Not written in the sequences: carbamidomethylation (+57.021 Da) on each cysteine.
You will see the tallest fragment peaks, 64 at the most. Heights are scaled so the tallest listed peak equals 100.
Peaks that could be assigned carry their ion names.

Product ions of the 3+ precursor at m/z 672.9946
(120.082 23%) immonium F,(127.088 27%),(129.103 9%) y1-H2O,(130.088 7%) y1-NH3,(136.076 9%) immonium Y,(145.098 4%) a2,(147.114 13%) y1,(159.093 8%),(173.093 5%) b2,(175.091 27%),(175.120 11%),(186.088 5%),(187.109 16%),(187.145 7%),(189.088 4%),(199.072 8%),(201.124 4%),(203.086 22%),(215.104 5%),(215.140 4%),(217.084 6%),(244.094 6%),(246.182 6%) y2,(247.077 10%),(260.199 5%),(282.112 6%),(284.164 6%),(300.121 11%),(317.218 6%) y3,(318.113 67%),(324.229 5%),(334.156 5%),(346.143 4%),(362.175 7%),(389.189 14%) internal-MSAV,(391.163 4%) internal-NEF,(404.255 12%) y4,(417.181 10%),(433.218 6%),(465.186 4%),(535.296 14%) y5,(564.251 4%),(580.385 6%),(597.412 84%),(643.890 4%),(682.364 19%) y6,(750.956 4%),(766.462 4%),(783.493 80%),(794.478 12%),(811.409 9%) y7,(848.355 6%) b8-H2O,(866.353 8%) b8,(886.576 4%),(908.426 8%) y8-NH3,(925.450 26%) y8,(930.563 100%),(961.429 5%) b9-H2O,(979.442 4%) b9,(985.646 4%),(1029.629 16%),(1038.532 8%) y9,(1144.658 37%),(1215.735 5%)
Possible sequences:
1) ATGQEYSELLNEFMSAVK (almost certain, 99%)
Modified residues: none
Monoisotopic mass: 2015.9510 Da
Precursor error: +5.4 ppm
Bond coverage: 11 of 17
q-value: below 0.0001
Neutral mass: 2015.962 Da
Order taken from the database: A1-T2, G3-E8

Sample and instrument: This one is from Arabidopsis thaliana. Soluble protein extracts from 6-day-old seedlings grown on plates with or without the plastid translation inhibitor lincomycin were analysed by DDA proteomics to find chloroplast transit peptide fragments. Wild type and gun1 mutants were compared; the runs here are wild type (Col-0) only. Recorded for this sample: strain: Col-0; genotype: wild type; material: seedlings (cotyledons); treatment: lincomycin; time: 6 days after sowing; extract: soluble protein fraction. The sample was digested using trypsin. Mass spectrometer used: Q Exactive.